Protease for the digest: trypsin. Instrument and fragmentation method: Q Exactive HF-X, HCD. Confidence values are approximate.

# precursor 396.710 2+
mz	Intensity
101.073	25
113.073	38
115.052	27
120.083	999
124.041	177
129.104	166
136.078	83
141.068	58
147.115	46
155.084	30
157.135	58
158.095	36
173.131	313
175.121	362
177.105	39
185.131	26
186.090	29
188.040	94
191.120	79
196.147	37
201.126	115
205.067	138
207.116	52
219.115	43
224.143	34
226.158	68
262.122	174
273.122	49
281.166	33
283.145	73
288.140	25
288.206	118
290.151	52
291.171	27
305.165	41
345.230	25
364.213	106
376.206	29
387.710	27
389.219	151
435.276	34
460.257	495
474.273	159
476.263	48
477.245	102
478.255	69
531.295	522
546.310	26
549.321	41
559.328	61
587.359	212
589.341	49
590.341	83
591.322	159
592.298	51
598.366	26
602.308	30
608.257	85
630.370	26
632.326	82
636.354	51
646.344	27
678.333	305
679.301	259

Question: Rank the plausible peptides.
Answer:
#1 GGFAAVDR, secure, 99%

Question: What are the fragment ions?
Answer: b2 115.052; F immonium 120.083; y1-NH3 158.095; y1 175.121; int(FA-CO) 191.120; int(FA) 219.115; b3 262.122; y2-NH3 273.122; y2 290.151; y3 389.219; y4 460.257; y5 531.295

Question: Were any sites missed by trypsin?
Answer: It has none.

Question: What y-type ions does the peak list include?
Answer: y1, y2, y3, y4 and y5.

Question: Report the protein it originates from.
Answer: ABC transporter substrate-binding protein/permease (KIJ07_05265, A0ABS7V4F1, Leuconostoc gelidum), residues 375 to 382; the same sequence is also encoded elsewhere (other genes: 2).